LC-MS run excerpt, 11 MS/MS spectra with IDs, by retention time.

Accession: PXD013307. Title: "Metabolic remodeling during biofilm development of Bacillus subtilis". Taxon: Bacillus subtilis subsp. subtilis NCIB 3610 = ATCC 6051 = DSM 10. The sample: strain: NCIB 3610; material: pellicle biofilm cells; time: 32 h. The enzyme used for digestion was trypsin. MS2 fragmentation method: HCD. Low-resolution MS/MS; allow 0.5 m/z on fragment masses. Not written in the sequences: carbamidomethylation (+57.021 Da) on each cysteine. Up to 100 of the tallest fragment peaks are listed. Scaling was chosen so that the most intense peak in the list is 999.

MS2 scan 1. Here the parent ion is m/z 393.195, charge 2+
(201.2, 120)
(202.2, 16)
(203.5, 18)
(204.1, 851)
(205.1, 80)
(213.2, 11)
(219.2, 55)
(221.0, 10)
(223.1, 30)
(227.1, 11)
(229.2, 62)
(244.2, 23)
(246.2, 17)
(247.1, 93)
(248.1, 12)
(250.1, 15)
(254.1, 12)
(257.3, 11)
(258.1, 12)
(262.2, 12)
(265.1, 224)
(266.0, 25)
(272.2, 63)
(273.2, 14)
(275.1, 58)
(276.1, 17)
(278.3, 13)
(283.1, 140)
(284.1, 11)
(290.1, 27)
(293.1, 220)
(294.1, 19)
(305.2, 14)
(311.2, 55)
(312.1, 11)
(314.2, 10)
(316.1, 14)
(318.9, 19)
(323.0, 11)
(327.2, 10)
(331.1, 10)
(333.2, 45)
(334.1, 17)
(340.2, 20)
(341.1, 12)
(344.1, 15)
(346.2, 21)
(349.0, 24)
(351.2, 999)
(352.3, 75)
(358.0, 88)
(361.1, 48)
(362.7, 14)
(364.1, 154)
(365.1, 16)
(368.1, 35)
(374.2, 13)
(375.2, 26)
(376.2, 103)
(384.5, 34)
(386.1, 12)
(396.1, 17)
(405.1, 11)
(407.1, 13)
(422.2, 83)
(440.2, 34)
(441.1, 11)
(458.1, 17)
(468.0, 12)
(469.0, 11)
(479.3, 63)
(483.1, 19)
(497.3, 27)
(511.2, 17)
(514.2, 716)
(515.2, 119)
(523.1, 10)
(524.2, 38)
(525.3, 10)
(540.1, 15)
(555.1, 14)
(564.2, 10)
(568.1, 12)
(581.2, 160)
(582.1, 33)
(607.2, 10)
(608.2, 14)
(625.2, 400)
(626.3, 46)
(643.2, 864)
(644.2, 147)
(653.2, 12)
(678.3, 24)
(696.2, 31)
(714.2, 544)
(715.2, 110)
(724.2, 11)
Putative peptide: AAEYFGK
Confidence in the match: near certain
Cleavages seen: 5 of 6
What each peak is:
mz,ion
351.2,y3
643.2,y5
204.1,y2
514.2,y4
714.2,y6
644.2,y5 M+1
515.2,y4 M+1
715.2,y6 M+1
358.0,y6^2
352.3,y3 M+1
272.2,b3
333.2,y3-H2O
696.2,y6-H2O
497.3,y4-NH3
244.2,a3

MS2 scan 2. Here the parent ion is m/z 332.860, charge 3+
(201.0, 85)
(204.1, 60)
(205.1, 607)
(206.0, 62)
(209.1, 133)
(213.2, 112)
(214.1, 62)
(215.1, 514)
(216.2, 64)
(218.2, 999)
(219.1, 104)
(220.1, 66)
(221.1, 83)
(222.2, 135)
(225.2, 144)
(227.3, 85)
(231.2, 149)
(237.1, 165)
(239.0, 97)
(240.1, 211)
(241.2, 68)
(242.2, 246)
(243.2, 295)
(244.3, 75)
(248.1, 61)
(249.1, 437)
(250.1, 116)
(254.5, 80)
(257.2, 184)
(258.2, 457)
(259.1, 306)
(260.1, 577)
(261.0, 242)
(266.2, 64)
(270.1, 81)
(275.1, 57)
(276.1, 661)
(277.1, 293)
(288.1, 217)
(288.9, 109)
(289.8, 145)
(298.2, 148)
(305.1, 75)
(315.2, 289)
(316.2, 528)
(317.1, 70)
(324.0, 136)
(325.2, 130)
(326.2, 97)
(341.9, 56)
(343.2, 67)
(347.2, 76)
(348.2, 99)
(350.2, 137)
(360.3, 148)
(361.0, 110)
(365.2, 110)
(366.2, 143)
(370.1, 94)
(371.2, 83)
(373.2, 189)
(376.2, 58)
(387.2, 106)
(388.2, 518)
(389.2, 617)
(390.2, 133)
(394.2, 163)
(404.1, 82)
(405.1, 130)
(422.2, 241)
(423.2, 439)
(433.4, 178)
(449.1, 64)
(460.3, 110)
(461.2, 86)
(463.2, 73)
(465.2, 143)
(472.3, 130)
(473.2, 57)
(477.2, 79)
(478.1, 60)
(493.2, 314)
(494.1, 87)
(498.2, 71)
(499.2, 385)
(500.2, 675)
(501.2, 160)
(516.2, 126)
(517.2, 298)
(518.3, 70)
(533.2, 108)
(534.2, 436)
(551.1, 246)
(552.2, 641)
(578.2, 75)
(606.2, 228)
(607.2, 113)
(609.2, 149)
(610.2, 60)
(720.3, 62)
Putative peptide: MGAQHVIIK
Confidence in the match: very likely
Cleavages seen: 4 of 8
What each peak is:
mz,ion
260.1,y2 or b3
388.2,b4
242.2,y2-H2O or b3-H2O
373.2,y3
433.4,y8^2
472.3,y4
473.2,y4 M+1

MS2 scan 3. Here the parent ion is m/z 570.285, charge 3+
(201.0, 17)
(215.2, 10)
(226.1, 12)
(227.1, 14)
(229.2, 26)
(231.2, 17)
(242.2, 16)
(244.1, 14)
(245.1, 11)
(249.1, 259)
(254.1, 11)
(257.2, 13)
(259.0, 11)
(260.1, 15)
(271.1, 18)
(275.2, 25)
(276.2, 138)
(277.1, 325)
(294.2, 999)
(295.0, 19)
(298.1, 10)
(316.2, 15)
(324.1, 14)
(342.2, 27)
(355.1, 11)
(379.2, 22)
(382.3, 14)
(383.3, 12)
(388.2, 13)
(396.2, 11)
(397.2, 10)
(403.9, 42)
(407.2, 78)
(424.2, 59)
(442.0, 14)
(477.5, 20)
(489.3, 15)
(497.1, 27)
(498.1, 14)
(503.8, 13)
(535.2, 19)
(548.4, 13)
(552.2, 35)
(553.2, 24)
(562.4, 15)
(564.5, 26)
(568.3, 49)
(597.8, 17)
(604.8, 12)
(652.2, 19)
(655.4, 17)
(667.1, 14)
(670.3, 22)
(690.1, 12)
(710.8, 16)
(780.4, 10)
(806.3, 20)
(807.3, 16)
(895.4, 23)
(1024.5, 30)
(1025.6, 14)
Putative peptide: QAAEDAVEDQYTLKK
Confidence in the match: very likely
Cleavages seen: 3 of 14
What each peak is:
mz,ion
249.1,b5-H2O^2
568.3,b6-H2O
1024.5,y8
342.2,y8^3
497.1,b5-H2O
564.5,precursor-H2O^3
275.2,y2
895.4,y7
1025.6,y8 M+1

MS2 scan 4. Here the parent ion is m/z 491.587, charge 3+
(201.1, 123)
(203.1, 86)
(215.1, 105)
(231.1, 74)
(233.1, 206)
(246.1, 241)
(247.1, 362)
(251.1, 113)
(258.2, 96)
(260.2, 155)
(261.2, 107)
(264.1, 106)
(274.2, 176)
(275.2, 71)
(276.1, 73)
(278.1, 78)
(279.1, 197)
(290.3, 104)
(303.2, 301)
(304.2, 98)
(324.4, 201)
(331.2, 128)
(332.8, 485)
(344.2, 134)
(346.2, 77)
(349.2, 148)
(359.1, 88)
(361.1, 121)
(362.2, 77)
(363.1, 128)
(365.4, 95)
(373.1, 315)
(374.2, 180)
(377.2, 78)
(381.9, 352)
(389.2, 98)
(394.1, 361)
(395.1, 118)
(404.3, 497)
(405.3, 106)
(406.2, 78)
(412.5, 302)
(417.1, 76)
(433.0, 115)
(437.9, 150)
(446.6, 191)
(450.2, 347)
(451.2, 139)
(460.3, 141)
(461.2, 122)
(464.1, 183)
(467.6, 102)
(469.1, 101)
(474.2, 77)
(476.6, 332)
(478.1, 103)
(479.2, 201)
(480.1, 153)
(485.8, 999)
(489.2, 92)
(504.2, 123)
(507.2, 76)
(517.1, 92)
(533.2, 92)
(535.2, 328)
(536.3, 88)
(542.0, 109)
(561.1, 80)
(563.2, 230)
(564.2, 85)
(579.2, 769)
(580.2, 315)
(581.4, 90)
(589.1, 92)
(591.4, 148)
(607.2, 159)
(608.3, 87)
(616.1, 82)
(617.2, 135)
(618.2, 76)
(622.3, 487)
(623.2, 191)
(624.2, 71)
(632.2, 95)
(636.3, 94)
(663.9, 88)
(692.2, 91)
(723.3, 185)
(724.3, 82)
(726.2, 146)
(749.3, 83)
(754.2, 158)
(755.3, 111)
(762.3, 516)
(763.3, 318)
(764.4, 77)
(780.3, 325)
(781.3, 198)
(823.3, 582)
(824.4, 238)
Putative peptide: QYVMKPYISSEK
Confidence in the match: near certain
Cleavages seen: 8 of 11
What each peak is:
mz,ion
485.8,precursor-H2O^3
823.3,y7
450.2,y4
476.6,y8^2
373.1,b3-H2O
412.5,y7^2
824.4,y7 M+1
563.2,y5
591.4,y10^2
726.2,y6
451.2,y4 M+1
363.1,y3 or a3
542.0,y9^2
264.1,a2
663.9,b11^2 or y11-H2O^2
564.2,y5 M+1
346.2,y3-NH3
276.1,y2

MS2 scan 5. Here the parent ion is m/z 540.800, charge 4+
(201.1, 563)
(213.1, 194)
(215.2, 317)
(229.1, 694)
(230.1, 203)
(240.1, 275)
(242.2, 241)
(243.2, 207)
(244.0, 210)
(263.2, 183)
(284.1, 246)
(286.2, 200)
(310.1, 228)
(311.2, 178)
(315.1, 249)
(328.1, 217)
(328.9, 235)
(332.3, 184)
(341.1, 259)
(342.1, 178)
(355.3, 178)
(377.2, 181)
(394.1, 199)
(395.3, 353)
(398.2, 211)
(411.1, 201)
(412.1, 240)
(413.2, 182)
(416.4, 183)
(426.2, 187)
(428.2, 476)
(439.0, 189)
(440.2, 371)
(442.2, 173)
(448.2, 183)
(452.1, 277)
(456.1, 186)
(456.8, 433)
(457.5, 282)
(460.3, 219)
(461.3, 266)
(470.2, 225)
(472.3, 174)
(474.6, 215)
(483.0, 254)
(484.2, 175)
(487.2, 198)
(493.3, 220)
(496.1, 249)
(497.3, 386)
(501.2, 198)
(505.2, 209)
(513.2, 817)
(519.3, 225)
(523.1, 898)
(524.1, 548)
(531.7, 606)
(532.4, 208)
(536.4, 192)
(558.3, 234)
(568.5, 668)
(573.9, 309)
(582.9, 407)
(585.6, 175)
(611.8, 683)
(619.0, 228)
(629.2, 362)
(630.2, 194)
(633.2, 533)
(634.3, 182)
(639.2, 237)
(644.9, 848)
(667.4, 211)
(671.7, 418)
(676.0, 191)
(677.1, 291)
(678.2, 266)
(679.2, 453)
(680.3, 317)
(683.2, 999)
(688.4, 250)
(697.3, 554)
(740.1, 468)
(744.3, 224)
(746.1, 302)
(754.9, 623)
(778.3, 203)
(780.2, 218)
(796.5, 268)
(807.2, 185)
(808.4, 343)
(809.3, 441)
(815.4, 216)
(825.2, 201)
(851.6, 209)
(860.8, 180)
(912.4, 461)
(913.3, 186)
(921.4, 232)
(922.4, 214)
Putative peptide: LDVIQLHGDEKPADAAALRK
Confidence in the match: near certain
Cleavages seen: 12 of 19
What each peak is:
mz,ion
683.2,y19^3
644.9,y18^3
229.1,b2
611.8,y17^3
201.1,a2
740.1,y14^2
912.4,y9
456.8,y9^2
671.7,y13^2
629.2,y6
796.5,y15^2
558.3,y5
310.1,b3-H2O
744.3,y7
328.1,b3
815.4,y8
487.2,y4
630.2,y6 M+1
536.4,precursor-H2O^4
913.3,y9 M+1

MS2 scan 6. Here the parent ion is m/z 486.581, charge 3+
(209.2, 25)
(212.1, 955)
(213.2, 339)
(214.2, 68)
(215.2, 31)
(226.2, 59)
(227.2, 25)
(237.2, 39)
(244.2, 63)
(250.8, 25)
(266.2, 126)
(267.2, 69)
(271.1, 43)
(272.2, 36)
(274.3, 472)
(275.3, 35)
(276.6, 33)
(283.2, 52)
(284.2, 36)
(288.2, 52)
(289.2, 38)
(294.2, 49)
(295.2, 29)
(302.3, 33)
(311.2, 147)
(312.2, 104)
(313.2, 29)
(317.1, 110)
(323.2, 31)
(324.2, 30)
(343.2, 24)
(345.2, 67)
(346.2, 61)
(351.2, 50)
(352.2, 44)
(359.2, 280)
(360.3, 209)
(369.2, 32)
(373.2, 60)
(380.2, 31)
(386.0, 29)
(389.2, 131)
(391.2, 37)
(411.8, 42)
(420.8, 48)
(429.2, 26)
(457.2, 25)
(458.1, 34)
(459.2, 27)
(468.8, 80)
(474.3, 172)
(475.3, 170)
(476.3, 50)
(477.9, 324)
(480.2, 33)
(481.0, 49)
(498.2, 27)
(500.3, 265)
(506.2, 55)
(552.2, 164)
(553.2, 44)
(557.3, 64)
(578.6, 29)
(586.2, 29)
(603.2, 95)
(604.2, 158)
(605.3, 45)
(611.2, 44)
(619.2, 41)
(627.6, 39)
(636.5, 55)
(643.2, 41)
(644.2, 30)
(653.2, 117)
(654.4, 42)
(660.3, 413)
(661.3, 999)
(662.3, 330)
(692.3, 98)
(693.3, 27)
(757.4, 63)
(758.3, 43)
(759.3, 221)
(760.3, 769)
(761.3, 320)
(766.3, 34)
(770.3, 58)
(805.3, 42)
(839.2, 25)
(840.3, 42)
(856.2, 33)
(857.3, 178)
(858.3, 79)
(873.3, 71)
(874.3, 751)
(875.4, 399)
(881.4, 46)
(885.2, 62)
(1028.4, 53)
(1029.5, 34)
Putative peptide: SVDKFDLTYDVR
Confidence in the match: very likely
Cleavages seen: 7 of 11
What each peak is:
mz,ion
274.3,y2
552.2,y4
389.2,y3
653.2,y5
692.3,b6
1028.4,y8
881.4,y7
553.2,y4 M+1
805.3,b7
654.4,y5 M+1
766.3,y6
1029.5,y8 M+1
693.3,b6 M+1

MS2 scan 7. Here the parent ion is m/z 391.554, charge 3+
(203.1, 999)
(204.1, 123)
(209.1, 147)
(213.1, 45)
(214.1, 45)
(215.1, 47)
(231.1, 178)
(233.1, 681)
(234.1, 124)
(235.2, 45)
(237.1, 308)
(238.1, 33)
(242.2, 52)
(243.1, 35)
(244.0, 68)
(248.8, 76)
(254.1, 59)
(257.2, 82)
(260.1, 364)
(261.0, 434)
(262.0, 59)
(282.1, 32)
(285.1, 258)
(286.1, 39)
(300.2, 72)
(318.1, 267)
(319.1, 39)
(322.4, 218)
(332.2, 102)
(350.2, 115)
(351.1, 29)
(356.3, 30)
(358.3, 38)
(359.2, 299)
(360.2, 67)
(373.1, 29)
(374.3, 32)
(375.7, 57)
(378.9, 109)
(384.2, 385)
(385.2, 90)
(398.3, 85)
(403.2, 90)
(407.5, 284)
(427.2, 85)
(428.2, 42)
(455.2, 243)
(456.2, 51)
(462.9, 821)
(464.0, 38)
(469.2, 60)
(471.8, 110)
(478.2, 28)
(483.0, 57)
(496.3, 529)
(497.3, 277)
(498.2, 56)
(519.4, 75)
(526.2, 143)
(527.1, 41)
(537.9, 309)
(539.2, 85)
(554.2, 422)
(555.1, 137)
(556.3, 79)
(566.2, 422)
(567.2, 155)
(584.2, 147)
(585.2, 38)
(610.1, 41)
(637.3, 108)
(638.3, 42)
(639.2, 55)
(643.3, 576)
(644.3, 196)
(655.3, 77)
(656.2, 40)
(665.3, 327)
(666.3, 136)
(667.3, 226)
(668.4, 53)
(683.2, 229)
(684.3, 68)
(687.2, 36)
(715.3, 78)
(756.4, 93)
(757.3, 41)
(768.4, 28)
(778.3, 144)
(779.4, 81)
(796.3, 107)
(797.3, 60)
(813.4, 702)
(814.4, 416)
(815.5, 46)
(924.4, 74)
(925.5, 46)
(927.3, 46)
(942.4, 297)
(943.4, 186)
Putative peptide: VMEGLFHVIK
Confidence in the match: near certain
Cleavages seen: 7 of 9
What each peak is:
mz,ion
203.1,a2
813.4,y7
643.3,y5
496.3,y4
260.1,y2
359.2,y3
942.4,y8
407.5,y7^2 or b7^2
322.4,y5^2
644.3,y5 M+1
943.4,y8 M+1
231.1,b2
471.8,y8^2
378.9,y6^2
332.2,a3
756.4,y6
242.2,y2-H2O
757.3,y6 M+1

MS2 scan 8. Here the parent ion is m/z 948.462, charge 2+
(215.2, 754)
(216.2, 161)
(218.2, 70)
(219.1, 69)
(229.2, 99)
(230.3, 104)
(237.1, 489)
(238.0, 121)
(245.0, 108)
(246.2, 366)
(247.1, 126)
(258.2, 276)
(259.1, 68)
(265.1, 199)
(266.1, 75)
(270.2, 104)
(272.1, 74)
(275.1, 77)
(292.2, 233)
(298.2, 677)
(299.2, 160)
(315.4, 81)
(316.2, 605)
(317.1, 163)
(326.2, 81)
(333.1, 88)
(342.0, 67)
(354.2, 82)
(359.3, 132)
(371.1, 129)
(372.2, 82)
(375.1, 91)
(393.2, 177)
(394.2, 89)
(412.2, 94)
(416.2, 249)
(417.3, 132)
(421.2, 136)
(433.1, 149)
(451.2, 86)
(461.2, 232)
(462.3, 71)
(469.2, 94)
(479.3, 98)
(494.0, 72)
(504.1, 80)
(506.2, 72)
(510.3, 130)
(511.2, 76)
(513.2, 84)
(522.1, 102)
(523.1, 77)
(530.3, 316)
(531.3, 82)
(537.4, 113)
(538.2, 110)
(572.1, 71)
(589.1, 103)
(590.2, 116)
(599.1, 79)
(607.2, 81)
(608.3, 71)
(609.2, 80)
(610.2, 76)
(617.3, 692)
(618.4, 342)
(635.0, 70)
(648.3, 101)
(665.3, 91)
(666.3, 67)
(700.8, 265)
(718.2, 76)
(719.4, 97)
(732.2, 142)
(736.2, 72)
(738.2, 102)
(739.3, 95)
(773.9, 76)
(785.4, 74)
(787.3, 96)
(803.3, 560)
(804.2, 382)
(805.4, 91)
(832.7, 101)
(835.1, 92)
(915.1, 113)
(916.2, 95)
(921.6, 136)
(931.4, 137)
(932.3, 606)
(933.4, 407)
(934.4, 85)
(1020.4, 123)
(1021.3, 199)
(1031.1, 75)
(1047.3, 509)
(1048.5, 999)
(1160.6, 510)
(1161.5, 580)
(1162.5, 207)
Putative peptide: TLTYQELDEWSNGIAR
Confidence in the match: near certain
Cleavages seen: 13 of 15
What each peak is:
mz,ion
215.2,b2
617.3,y6
298.2,b3-H2O
932.3,y8
316.2,b3
803.3,y7
1160.6,y10
1047.3,y9
933.4,y8 M+1
246.2,y2
618.4,y6 M+1
530.3,y5
416.2,y4
461.2,b4-H2O
359.3,y3
590.2,b5-NH3
479.3,b4
719.4,b6-NH3
451.2,a4
513.2,y5-NH3
531.3,y5 M+1
607.2,b5
718.2,b6-H2O
785.4,y7-H2O
736.2,b6

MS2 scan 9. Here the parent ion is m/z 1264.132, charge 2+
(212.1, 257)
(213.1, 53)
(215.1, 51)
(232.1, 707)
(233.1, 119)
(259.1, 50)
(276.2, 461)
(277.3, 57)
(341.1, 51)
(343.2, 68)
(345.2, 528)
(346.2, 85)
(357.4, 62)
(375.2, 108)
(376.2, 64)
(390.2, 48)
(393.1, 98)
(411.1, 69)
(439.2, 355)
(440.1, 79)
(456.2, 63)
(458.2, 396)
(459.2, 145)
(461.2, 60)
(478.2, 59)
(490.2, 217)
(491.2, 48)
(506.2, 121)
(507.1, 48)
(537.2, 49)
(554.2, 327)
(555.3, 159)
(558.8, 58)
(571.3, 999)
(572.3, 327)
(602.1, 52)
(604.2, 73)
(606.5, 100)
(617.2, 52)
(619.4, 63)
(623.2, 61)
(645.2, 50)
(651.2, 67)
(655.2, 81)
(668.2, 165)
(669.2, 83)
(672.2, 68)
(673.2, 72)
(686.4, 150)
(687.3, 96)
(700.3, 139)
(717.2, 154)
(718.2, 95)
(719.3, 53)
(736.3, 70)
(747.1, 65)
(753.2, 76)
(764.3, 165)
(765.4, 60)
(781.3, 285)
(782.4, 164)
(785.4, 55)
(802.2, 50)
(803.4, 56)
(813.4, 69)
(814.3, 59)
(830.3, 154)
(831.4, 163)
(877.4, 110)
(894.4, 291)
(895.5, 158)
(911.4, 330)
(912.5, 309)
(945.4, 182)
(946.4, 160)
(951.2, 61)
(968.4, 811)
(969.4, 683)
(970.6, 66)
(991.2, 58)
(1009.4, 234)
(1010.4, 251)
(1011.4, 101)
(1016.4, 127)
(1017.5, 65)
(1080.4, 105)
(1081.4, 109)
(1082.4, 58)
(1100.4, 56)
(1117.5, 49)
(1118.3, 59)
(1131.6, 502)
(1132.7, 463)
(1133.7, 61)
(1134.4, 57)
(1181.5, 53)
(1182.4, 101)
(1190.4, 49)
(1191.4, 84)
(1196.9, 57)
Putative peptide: M[Oxidation]KYDNLLDATSQYGPQDLLLGR
Confidence in the match: near certain
Cleavages seen: 17 of 21
What each peak is:
mz,ion
571.3,y5
968.4,y9
232.1,y2
345.2,y3
1131.6,y10
276.2,b2
458.2,y4
439.2,b3
911.4,y8
572.3,y5 M+1
554.2,b4
894.4,b7
781.3,b6
1009.4,b8
764.3,b6-NH3
668.2,b5
782.4,b6 M+1
555.3,b4 M+1
895.5,b7 M+1
686.4,y6
459.2,y4 M+1
877.4,b7-NH3
1080.4,b9
669.2,b5 M+1
440.1,b3 M+1
411.1,a3
651.2,b5-NH3
765.4,b6-NH3 M+1
1181.5,b10
215.1,y2-NH3
259.1,b2-NH3
537.2,b4-NH3

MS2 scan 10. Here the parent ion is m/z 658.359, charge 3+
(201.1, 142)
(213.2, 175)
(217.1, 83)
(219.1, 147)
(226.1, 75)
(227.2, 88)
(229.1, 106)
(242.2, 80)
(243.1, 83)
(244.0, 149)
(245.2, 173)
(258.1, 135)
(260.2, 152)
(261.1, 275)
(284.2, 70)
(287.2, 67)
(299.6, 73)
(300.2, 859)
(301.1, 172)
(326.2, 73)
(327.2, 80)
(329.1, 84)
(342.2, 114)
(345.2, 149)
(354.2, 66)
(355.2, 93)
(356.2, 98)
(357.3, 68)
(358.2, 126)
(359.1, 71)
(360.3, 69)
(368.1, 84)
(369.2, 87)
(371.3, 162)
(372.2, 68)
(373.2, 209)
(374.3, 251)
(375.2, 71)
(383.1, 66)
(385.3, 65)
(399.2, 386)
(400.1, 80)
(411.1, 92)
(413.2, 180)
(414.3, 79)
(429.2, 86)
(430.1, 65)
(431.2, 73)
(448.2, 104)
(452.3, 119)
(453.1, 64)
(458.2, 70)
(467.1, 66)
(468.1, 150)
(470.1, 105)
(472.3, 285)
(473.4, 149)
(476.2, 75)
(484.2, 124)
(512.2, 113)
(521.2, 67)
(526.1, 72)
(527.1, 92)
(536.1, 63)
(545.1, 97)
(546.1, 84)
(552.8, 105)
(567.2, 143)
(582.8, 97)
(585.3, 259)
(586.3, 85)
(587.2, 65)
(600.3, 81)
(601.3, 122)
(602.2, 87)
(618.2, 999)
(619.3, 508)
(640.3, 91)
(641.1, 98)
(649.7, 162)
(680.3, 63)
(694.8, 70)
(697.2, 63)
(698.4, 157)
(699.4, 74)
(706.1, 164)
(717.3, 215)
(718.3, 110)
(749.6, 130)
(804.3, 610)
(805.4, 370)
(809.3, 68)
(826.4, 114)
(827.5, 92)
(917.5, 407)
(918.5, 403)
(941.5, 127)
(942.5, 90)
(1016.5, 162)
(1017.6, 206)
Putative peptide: AFSGLSPDEQDQLIVLLK
Confidence in the match: near certain
Cleavages seen: 11 of 17
What each peak is:
mz,ion
472.3,y4
585.3,y5
373.2,y3
706.1,y12^2
698.4,y6
260.2,y2
219.1,b2
749.6,y13^2
941.5,y8
826.4,y7
448.2,a5
356.2,y3-NH3
355.2,y3-H2O
942.5,y8 M+1
586.3,y5 M+1
243.1,y2-NH3
600.3,y10^2
242.2,y2-H2O
476.2,b5
699.4,y6 M+1
694.8,b13^2
458.2,b5-H2O

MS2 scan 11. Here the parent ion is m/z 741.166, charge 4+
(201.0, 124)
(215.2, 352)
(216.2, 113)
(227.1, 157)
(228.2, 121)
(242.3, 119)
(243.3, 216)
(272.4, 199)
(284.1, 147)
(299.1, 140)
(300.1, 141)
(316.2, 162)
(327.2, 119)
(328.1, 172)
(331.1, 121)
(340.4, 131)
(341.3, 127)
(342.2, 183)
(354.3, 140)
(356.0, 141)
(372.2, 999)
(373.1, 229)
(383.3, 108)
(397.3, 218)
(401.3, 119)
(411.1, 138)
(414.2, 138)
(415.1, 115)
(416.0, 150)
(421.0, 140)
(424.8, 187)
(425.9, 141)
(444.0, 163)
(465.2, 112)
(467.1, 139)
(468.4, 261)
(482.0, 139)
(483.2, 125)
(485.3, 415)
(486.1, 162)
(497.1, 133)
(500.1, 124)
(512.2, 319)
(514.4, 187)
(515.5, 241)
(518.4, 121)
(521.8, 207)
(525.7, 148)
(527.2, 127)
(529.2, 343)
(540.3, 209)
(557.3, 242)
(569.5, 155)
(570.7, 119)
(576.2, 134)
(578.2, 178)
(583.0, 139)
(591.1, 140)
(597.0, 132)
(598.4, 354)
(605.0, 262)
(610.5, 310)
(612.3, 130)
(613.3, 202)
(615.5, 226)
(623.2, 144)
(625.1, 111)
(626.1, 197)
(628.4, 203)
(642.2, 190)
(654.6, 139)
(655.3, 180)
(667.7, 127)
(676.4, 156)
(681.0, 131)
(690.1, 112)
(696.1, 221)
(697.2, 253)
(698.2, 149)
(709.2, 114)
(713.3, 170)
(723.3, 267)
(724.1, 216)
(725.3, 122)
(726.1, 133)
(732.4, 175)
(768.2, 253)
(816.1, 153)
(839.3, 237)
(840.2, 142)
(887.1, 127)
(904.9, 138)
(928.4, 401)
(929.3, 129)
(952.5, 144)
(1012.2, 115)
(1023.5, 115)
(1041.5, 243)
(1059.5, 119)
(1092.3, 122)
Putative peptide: TLISNPVNIADAVAEADLLICAVLIPGAK
Confidence in the match: near certain
Cleavages seen: 10 of 28
What each peak is:
mz,ion
372.2,y4
485.3,y5
928.4,y9
598.4,y6
215.2,b2
529.2,b5
512.2,b5-NH3 or b10^2
768.2,y8
1041.5,y10
373.1,y4 M+1
328.1,b3
486.1,y5 M+1
952.5,b9
929.3,y9 M+1
1023.5,b10 or y10-H2O